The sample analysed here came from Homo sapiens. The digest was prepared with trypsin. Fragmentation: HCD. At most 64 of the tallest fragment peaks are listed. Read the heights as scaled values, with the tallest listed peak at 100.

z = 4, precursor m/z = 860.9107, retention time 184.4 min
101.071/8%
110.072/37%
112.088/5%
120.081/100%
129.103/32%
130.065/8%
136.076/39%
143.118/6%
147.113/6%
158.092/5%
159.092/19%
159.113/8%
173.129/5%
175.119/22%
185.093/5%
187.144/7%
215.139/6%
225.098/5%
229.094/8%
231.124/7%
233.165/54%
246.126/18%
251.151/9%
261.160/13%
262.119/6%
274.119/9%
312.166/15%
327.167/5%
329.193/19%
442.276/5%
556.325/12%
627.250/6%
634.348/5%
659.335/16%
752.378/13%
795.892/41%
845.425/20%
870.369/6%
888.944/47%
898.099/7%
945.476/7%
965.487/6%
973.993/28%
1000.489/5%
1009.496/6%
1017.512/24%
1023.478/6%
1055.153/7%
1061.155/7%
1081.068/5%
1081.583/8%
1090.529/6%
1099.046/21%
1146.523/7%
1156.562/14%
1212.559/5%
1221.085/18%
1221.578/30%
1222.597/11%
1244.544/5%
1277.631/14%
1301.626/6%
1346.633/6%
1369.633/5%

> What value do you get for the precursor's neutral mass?
Result 3439.614 Da; calc: (m/z − 1.00728) × 4.

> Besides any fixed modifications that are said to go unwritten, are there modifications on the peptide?
Nope.

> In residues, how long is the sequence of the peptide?
30 amino acid residues.

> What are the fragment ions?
[(175.119, "y1"), (329.193, "y3"), (442.276, "y4"), (556.325, "y5"), (659.335, "y11²⁺"), (752.378, "y12²⁺"), (795.892, "y13²⁺"), (845.425, "y14²⁺"), (888.944, "y15²⁺"), (945.476, "y16²⁺"), (973.993, "y17²⁺"), (1017.512, "y18²⁺"), (1099.046, "y19²⁺"), (1156.562, "y20²⁺"), (1221.085, "y21²⁺"), (1277.631, "y22²⁺"), (261.160, "b2"), (1000.489, "b9"), (1244.544, "b11"), (158.092, "y1-NH3"), (312.166, "y3-NH3"), (965.487, "y17-NH3²⁺"), (1090.529, "y19-NH3²⁺"), (1212.559, "y21-NH3²⁺"), (870.369, "b8-NH3"), (1369.633, "b24-H2O²⁺"), (233.165, "a2"), (225.098, "internal SH"), (229.094, "internal NN"), (246.126, "internal SW-CO"), (251.151, "internal HL"), (262.119, "internal FN"), (274.119, "internal SW"), (101.071, "immonium Q"), (110.072, "immonium H"), (112.088, "immonium R-NH3"), (120.081, "immonium F"), (136.076, "immonium Y"), (159.092, "immonium W"), (1221.578, "y21²⁺ M+1")]

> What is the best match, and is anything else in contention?
LFNNSSSHLEDYSGLSVSWSQFNRENLPGR
Certainty: 99%
Also possible: none

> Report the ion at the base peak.
You are looking at immonium F at m/z 120.081, which corresponds to the immonium ion of phenylalanine.